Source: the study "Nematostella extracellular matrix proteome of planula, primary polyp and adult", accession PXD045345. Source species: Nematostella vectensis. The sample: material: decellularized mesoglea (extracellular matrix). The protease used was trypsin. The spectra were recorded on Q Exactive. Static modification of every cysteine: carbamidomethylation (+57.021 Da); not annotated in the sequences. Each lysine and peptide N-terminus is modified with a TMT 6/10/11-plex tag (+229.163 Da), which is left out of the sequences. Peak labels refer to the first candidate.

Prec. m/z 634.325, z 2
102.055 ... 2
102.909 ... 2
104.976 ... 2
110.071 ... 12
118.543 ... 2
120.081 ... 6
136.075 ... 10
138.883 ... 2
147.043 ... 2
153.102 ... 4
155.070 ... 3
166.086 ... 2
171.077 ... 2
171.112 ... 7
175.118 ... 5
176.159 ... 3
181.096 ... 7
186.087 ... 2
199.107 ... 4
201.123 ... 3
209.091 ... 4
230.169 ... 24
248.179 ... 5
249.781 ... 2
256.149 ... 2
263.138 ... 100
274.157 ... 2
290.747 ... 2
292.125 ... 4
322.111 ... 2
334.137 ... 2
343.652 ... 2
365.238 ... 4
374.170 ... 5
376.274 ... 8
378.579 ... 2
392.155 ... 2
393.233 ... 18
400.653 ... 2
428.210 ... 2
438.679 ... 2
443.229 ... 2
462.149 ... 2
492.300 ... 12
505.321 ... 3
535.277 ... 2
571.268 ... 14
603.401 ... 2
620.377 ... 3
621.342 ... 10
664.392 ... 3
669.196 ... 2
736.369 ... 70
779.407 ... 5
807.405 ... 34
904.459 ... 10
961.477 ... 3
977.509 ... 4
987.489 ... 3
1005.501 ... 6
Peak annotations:
* 166.086 = y1 +F
* 263.138 = y2 +P
* 393.233 = b1 +Y
* 492.300 = b2 +V
* 621.342 = b3 +E
* 736.369 = b4 +D
* 807.405 = b5 +A
* 904.459 = b6 +P
* 1005.501 = b7 +T
* 443.229 = y4-H2O
* 987.489 = b7-H2O
* 365.238 = a1
* 779.407 = a5
* 977.509 = a7
* 171.112 = PT-CO internal
* 181.096 = PT-H2O internal
* 199.107 = PT internal
* 102.055 = immonium E
* 120.081 = immonium F
* 136.075 = immonium Y
* 230.169 = tag ion
Ranking:
1. YVEDAPTPF [secure]
Chemical formula: C57[13C]4H87N10[15N]O18
Calculated mass: 1266.6335 Da
Explained intensity: 73%
Source protein: AAA+ ATPase domain-containing protein (NEMVEDRAFT_v1g159788, A7RKK0)
Protein positions: 3863-3871
Protein's organism: Nematostella vectensis
Precursor neutral mass: 1266.635 Da
Cleavage: one end was not made by the enzyme
Residues whose order the peaks leave open: none